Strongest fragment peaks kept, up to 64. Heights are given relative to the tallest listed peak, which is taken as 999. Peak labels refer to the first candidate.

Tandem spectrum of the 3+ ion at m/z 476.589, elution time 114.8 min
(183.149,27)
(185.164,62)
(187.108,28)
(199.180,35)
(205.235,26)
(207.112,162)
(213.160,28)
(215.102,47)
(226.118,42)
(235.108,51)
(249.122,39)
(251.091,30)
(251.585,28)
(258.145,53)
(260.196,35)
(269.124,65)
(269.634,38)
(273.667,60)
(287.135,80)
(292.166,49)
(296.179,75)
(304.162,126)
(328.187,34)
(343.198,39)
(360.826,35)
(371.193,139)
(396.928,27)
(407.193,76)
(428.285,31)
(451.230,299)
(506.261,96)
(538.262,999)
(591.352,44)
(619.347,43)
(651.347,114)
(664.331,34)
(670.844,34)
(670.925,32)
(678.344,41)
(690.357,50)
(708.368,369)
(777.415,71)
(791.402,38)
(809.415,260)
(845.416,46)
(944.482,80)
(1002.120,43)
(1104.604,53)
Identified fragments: y2 304.16 | y3 451.23 | y3++ 226.12 | y4 538.26 | y4++ 269.63 | y5 651.35 | y6 708.37 | y7 809.42 | b2 292.17 | b3 407.19 | b4 506.26 | b5 619.35 | b7 777.42 | y2-NH3 287.14 | y6-H2O 690.36 | y7-H2O 791.40 | a5 591.35 | internal VI-CO 185.16 | internal DV-CO 187.11 | internal SF-CO 207.11 | internal VI 213.16 | internal DV 215.10 | internal SF 235.11 | internal GLS 258.15 | internal DVI 328.19 | internal KDV 343.20
Hits:
1. YKDVITGLSFER - 0.99
Modified residues: none | Formula: C65H102N16O20 | Explained intensity: 76% | Bonds covered: 9 of 11 | Neutral mass: 1426.745 Da | Residues whose order the peaks leave open: Y1-K2, E11-R12

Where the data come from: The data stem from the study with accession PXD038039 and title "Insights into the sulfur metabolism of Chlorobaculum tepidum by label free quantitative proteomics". The biological material was derived from Chlorobaculum tepidum TLS. The proteins had been digested by trypsin. Fragmented by HCD.